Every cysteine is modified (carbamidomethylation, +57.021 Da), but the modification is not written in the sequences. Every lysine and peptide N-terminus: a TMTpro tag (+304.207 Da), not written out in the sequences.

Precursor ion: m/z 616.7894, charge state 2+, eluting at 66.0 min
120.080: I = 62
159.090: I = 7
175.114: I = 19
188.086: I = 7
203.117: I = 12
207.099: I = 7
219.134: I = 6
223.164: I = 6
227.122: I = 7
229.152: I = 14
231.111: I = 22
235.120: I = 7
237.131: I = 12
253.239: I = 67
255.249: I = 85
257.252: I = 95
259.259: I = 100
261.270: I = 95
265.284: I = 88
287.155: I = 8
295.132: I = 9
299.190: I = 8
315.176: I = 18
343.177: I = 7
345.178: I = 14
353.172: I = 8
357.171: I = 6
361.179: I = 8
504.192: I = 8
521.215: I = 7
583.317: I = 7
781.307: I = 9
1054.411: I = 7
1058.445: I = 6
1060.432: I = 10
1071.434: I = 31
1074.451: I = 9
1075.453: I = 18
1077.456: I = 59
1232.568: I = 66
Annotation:
m/z 175.11: y1 +R
m/z 361.18: y3 +EG
m/z 521.22: y4 +C
m/z 781.31: y6 +ME
m/z 583.32: b2 +FM
m/z 1058.45: b6
m/z 343.18: y3-H2O
m/z 504.19: y4-NH3
m/z 120.08: F immonium
First choice: FMECEGR
Match confidence: 90%
Modified residues: only the fixed ones; Monoisotopic mass: 1231.5650 Da; Bonds covered: 5 of 6; Taxon: Cricetulus griseus; Observed mass: 1231.564 Da

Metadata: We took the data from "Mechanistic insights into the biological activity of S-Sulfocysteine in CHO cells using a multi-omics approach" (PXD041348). The sample is from Cricetulus griseus. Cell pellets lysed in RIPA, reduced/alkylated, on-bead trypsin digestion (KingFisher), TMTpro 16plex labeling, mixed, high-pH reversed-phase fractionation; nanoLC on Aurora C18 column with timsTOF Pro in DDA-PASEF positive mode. The sample: run type: fraction series; strain: CHO-K1 GS; material: cells; extract: tryptic peptides, high pH reversed-phase fraction; fraction: fraction 2. The proteins underwent trypsin digestion. The instrument in this experiment was timsTOF Pro.